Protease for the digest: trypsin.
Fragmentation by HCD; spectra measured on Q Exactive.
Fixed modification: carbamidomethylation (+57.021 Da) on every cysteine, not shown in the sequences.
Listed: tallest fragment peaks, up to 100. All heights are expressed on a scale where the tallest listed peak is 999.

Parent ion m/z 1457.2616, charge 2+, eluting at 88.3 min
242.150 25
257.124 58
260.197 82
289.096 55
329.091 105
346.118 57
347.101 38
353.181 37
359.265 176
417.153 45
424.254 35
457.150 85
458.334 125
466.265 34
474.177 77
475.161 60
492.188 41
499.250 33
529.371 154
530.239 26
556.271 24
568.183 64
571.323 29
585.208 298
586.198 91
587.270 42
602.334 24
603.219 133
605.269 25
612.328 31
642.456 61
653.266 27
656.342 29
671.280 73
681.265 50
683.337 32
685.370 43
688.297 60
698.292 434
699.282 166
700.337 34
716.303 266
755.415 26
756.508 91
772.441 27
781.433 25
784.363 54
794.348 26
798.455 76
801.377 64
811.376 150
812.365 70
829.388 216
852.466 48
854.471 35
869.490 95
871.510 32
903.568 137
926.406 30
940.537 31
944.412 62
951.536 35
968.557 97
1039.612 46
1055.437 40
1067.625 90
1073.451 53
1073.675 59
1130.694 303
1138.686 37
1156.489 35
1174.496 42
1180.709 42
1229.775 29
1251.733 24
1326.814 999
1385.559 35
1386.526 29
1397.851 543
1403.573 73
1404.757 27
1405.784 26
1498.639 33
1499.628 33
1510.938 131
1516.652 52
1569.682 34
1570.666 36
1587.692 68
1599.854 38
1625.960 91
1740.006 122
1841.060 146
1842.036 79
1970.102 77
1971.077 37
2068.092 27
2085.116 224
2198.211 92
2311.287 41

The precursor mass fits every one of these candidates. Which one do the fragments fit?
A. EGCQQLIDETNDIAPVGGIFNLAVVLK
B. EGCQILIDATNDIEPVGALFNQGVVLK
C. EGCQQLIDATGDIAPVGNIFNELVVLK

It is A, EGCQQLIDETNDIAPVGGIFNLAVVLK. Tally of matched b and y ions: 30 for A, 5 for B and 14 for C.

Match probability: 99%
Fragment ions: y2 at 260.197, y3 at 359.265, y4 at 458.334, y5 at 529.371, y6 at 642.456, y8 at 903.568, y10 at 1073.675, y11 at 1130.694, y12 at 1229.775, y13 at 1326.814, y14 at 1397.851, y15 at 1510.938, y16 at 1625.960, y17 at 1740.006, y18 at 1841.060, y19 at 1970.102, y20 at 2085.116, y21 at 2198.211, y22 at 2311.287, b3 at 347.101, b4 at 475.161, b5 at 603.219, b6 at 716.303, b7 at 829.388, b8 at 944.412, b9 at 1073.451, b10 at 1174.496, b12 at 1403.573, b13 at 1516.652, b14 at 1587.692, y20-NH3 at 2068.092, b3-H2O at 329.091, b4-H2O at 457.150, b5-H2O at 585.208, b5-NH3 at 586.198, b6-H2O at 698.292, b6-NH3 at 699.282, b7-H2O at 811.376, b7-NH3 at 812.365, b8-H2O at 926.406, b9-H2O at 1055.437, b10-H2O at 1156.489, b12-H2O at 1385.559, b13-H2O at 1498.639, b13-NH3 at 1499.628, b14-H2O at 1569.682, b14-NH3 at 1570.666, internal QL at 242.150, internal QQ at 257.124, internal CQ at 289.096, internal GCQ at 346.118, internal CQQ at 417.153, internal PVGGI at 424.254, internal GCQQ at 474.177, internal CQQL at 530.239, internal PVGGIF at 571.323